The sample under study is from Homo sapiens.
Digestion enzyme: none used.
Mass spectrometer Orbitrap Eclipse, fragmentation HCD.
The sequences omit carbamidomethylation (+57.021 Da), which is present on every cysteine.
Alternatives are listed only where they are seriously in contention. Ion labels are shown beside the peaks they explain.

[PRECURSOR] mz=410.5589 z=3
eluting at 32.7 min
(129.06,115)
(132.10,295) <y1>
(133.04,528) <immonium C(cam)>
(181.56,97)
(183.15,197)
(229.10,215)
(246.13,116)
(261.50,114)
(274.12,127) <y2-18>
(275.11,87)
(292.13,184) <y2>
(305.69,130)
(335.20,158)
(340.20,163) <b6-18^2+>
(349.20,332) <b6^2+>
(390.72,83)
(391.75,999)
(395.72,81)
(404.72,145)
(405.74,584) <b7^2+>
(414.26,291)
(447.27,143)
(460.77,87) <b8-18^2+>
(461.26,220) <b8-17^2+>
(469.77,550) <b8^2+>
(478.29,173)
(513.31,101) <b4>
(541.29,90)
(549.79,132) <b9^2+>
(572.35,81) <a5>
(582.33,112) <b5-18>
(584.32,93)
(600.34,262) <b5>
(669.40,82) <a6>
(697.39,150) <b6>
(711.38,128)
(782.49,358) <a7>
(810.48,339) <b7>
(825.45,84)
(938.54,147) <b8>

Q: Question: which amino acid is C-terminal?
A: Leucine or isoleucine [L/I].

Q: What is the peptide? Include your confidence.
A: IKRDSPIQCI
P(correct): 99%

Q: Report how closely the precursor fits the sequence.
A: Against the calculated m/z of 410.5605, the error is -4.0 ppm.

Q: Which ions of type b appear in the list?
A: b4, b5, b6, b7, b8 and b9.

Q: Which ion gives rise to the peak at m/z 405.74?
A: It is b7^2+ at m/z 405.74: the first 7 residues (IKRDSPI), charge 2+.